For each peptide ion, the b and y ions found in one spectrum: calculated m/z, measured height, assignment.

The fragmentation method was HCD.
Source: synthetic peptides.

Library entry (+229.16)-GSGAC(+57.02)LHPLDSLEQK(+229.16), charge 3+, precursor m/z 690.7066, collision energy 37
287.192|2 = b1
374.224|3 = b2
376.276|32 = y1
431.245|6 = b3
456.732|30 = b7 2+
502.282|27 = b4
504.334|37 = y2
505.258|6 = b8 2+
561.800|4 = b9 2+
579.832|11 = y8 2+
619.313|13 = b10 2+
633.377|39 = y3
648.361|3 = y9 2+
662.313|100 = b5
662.829|6 = b11 2+
719.372|2 = b12 2+
746.461|16 = y4
775.397|100 = b6
783.893|3 = b13 2+
833.493|36 = y5
847.922|1 = b14 2+
912.456|33 = b7
948.520|39 = y6
1061.604|15 = y7
1158.657|57 = y8
1237.620|1 = b10
1295.716|2 = y9

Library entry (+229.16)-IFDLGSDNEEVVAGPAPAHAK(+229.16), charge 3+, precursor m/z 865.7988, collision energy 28
292.690|20 = y3 2+
343.254|13 = b1
376.276|17 = y1
376.734|87 = y5 2+
412.253|3 = y6 2+
447.313|30 = y2
460.779|80 = y7 2+
489.290|100 = y8 2+
490.323|10 = b2
524.809|60 = y9 2+
574.343|30 = y10 2+
584.372|23 = y3
605.350|33 = b3
623.877|13 = y11 2+
655.409|7 = y4
688.398|3 = y12 2+
718.434|27 = b4
752.462|70 = y5
775.455|13 = b5
809.941|10 = y14 2+
823.499|7 = y6
862.487|13 = b6
920.552|50 = y7
977.573|63 = y8
996.023|7 = y18 2+
1048.610|43 = y9
1075.042|3 = b19 2+
1091.557|7 = b8
1127.071|3 = y20 2+
1147.678|17 = y10
1220.600|13 = b9
1349.642|20 = b10
1448.711|10 = b11
1547.779|7 = b12
1618.816|3 = b13

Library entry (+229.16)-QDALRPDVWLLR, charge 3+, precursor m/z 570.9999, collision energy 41
175.119|78 = y1
288.203|8 = y2
358.229|17 = b1
401.287|11 = y3
407.243|17 = b5 2+
449.761|3 = y7 2+
455.769|1 = b6 2+
473.256|72 = b2
513.282|100 = b7 2+
527.811|2 = y8 2+
544.293|55 = b3
562.817|27 = b8 2+
587.366|19 = y4
619.872|34 = y10 2+
655.856|36 = b9 2+
657.377|20 = b4
677.385|6 = y11 2+
686.435|60 = y5
712.398|17 = b10 2+
768.940|6 = b11 2+
801.462|14 = y6
898.515|56 = y7
1025.558|3 = b7
1124.626|3 = b8
1310.705|3 = b9
1353.764|2 = y11

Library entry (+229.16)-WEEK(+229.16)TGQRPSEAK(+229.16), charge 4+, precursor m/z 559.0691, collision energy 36
376.276|33 = y1
380.724|19 = y5 2+
416.250|11 = b1
447.313|48 = y2
458.774|4 = y6 2+
491.945|52 = b8 3+
516.300|37 = b4 2+
520.647|26 = y10 3+
524.296|19 = b9 3+
545.292|22 = b2
551.314|7 = y8 2+
553.307|11 = b10 3+
563.661|30 = y11 3+
566.824|26 = b5 2+
576.355|22 = y3
595.335|26 = b6 2+
596.321|15 = b11 3+
601.838|7 = y9 2+
606.676|22 = y12 3+
620.000|4 = b12 3+
659.364|37 = b7 2+
663.387|37 = y4
674.335|15 = b3
737.414|4 = b8 2+
760.440|100 = y5

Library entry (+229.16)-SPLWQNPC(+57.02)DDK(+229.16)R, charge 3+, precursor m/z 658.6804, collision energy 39
175.119|33 = y1
266.692|100 = y2 2+
317.202|54 = b1
324.206|32 = y3 2+
381.719|3 = y4 2+
414.255|6 = b2
510.261|23 = y6 2+
527.339|60 = b3
532.377|32 = y2
567.282|9 = y7 2+
631.311|37 = y8 2+
647.404|10 = y3
713.418|23 = b4
724.351|11 = y9 2+
762.431|2 = y4
780.893|5 = y10 2+
829.420|25 = y11 2+
841.477|14 = b5
922.461|2 = y5
955.520|12 = b6
1019.514|16 = y6
1133.557|8 = y7
1261.616|2 = y8
1442.657|4 = b10
1447.695|3 = y9

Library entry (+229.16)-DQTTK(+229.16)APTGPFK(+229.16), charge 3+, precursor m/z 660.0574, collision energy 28
345.197|14 = b1
376.276|9 = y1
438.263|13 = y6 2+
473.256|3 = b2
516.808|30 = b5 2+
552.327|100 = b6 2+
574.303|3 = b3
600.853|8 = b7 2+
620.397|17 = y3
651.377|39 = b8 2+
652.411|12 = y8 2+
677.418|22 = y4
679.888|31 = b9 2+
702.934|7 = y9 2+
753.458|4 = y10 2+
778.466|3 = y5
801.948|6 = b11 2+
817.488|20 = y11 2+
875.519|42 = y6
946.556|7 = y7

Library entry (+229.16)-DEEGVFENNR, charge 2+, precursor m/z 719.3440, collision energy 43
175.119|93 = y1
289.162|25 = y2
345.197|88 = b1
403.205|59 = y3
474.240|40 = b2
532.247|9 = y4
603.282|36 = b3
660.304|100 = b4
679.316|12 = y5
759.372|71 = b5
778.384|4 = y6
835.406|29 = y7
906.441|20 = b6
964.448|13 = y8
1035.483|11 = b7
1093.491|28 = y9
1149.526|3 = b8

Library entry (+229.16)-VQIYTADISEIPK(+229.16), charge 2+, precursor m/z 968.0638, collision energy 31
329.239|16 = b1
376.276|6 = y1
457.297|23 = b2
458.289|2 = y6 2+
473.328|100 = y2
570.381|19 = b3
586.413|12 = y3
601.845|1 = y9 2+
715.455|3 = y4
733.445|14 = b4
802.487|11 = y5
834.492|10 = b5
905.529|7 = b6
915.571|11 = y6
1020.556|27 = b7
1030.598|6 = y7
1101.635|5 = y8
1133.640|10 = b8
1202.683|8 = y9
1220.672|5 = b9
1349.715|20 = b10
1365.746|8 = y10
1462.799|20 = b11
1478.830|3 = y11
1606.889|4 = y12

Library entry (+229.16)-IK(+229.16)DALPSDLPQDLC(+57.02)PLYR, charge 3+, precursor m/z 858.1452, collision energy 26
408.273|43 = b3 2+
500.334|71 = b5 2+
581.290|43 = y9 2+
649.890|100 = b8 2+
706.432|86 = b9 2+
787.388|14 = y13 2+
821.434|14 = y6
876.501|29 = b12 2+
999.660|14 = b5
1161.572|29 = y9

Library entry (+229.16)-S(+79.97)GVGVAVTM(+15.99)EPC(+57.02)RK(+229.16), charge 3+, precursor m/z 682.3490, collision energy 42
266.692|6 = y2 2+
346.707|2 = y3 2+
376.276|42 = y1
395.234|100 = y4 2+
397.169|23 = b1
454.190|3 = b2
459.755|11 = y5 2+
532.377|3 = y2
533.273|2 = y6 2+
553.258|11 = b3
610.280|12 = b4
633.331|8 = y8 2+
668.849|2 = y9 2+
709.348|20 = b5
746.894|3 = y11 2+
780.385|18 = b6
789.460|18 = y4
796.429|1 = y12 2+
879.454|5 = b7
918.503|4 = y5

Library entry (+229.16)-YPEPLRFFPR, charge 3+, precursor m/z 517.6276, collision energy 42
175.119|31 = y1
210.124|3 = y3 2+
272.172|15 = y2
361.708|3 = y5 2+
393.234|100 = b1
418.250|1 = y6 2+
419.240|10 = y3
466.777|70 = y7 2+
490.286|6 = b2
493.287|22 = b6 2+
566.309|35 = y4
566.821|8 = b7 2+
579.825|36 = y9 2+
619.329|66 = b3
640.355|5 = b8 2+
688.882|3 = b9 2+
829.466|3 = b5
932.547|2 = y7
1158.642|2 = y9

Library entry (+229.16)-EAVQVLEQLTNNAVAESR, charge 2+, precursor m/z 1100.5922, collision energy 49
175.119|21 = y1
262.151|26 = y2
359.213|100 = b1
391.194|2 = y3
430.250|88 = b2
462.231|4 = y4
529.318|50 = b3
561.299|3 = y5
632.336|4 = y6
657.377|61 = b4
746.379|2 = y7
756.445|24 = b5
860.422|2 = y8
869.529|7 = b6
961.470|2 = y9
998.572|5 = b7
1126.631|1 = b8
1202.612|2 = y11

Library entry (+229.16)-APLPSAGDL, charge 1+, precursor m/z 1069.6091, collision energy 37
132.102|2 = y1
247.129|4 = y2
301.207|100 = b1
304.150|2 = y3
375.187|7 = y4
398.260|61 = b2
462.219|3 = y5
511.344|61 = b3
559.272|51 = y6
695.429|12 = b5
766.466|2 = b6
769.409|7 = y8
823.488|3 = b7
938.514|7 = b8